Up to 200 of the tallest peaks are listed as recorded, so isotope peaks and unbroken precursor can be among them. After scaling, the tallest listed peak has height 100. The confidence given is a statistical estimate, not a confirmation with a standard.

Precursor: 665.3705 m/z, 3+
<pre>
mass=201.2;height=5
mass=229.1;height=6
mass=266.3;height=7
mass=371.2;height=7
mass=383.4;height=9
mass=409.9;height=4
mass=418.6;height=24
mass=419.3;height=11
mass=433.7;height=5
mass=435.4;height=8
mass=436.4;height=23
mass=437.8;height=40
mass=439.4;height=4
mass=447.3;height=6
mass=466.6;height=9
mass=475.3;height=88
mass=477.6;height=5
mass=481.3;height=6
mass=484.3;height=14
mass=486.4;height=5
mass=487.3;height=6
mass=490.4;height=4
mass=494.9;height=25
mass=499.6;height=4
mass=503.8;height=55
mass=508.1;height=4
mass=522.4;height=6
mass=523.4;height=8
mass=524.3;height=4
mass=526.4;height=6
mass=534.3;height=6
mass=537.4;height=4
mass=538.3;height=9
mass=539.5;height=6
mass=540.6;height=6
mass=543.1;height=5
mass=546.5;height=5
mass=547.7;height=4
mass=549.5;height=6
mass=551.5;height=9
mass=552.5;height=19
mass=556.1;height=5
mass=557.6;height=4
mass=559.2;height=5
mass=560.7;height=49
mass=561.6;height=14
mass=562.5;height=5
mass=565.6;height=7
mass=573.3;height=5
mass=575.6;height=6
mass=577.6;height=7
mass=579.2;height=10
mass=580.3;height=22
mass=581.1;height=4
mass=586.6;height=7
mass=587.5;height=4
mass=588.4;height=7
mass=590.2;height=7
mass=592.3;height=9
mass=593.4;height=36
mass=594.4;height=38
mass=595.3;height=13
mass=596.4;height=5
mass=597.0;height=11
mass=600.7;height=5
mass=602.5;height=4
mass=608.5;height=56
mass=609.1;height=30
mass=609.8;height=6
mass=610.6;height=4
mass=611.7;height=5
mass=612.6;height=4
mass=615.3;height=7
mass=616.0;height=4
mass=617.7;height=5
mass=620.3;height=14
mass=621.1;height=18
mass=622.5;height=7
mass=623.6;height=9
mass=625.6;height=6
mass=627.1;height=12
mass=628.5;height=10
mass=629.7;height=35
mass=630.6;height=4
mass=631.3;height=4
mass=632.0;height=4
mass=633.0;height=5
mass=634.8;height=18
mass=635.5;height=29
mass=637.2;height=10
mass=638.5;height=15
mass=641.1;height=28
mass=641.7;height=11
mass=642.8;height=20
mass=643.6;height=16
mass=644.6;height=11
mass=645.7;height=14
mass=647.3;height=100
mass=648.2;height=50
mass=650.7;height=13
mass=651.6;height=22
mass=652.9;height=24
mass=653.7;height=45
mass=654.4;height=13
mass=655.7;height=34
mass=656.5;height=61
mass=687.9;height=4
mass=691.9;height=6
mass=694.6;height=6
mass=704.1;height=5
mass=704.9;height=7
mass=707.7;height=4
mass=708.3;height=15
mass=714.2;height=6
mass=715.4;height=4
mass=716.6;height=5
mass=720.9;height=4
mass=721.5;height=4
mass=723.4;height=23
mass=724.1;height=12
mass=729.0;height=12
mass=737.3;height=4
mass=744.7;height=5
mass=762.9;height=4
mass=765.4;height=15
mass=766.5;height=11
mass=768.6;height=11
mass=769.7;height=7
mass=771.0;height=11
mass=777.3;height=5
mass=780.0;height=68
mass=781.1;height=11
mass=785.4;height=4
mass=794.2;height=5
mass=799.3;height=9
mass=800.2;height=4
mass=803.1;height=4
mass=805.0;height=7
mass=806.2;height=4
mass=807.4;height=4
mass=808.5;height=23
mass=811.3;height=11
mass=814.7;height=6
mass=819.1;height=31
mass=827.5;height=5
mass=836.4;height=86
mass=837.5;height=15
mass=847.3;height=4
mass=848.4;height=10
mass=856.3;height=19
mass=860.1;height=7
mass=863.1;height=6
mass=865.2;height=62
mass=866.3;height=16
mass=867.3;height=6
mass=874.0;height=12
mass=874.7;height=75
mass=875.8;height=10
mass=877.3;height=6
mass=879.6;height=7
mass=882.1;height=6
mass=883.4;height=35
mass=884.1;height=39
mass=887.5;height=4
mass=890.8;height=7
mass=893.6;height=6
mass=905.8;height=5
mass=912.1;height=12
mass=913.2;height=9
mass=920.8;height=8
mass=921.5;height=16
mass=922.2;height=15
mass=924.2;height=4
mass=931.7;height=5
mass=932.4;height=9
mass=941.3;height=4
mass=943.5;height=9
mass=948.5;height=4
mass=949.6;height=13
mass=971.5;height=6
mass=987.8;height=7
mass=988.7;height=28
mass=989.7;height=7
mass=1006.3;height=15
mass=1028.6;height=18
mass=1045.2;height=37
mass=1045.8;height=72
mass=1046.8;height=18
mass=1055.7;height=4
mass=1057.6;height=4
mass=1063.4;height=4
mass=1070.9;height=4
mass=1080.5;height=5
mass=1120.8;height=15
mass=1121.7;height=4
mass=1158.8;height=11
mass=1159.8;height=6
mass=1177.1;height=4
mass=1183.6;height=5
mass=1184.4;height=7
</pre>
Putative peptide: HEAGEALGAIGNPEVLGLLK(+6) [99%]
Modified residues: a heavy SILAC label on K20; Chemical formula: C82[13C]6H146N24O28; Calculated monoisotopic mass: 1993.0940 Da; Mass error: -2.2 ppm; Matched intensity: 30%; Bonds covered: 12 of 19; Source protein: Deoxyhypusine hydroxylase (Dohh, Q99LN9); Location: 89-108; Order taken from the database: H1-L7, E14-V15
Peak identities: y2 at 266.3; b8++ at 383.4; y4 at 436.4; y8++ at 437.8; b10++ at 475.3; b11-H2O++ or y9++ at 494.9; b11++ at 503.8; y10++ at 523.4; y5 at 549.5; b12++ at 560.7; b13++ at 609.1; b7 at 708.3; b15++ at 723.4; b8 at 765.4; b16++ at 780.0; b17++ at 808.5; b9 at 836.4; b9 isotope at 837.5; y8 at 874.7; y8 isotope at 875.8; b19++ at 921.5; b10 at 949.6; y9 at 988.7; y9 isotope at 989.7; y10 at 1045.8; y10 isotope at 1046.8; y11 at 1158.8; y11 isotope at 1159.8

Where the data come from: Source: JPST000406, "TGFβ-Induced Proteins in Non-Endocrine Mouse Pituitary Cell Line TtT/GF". Sample origin: Mus musculus. Experimental condition: strain: TtT/GF; material: cultured cells; silac mix: vehicle (light) and SB431542 TGFβ receptor I inhibitor (heavy); fraction: fraction 4. Enzyme used for proteolysis: trypsin. The instrument was LTQ Orbitrap. The fragment scans are low resolution (about ±0.5 m/z).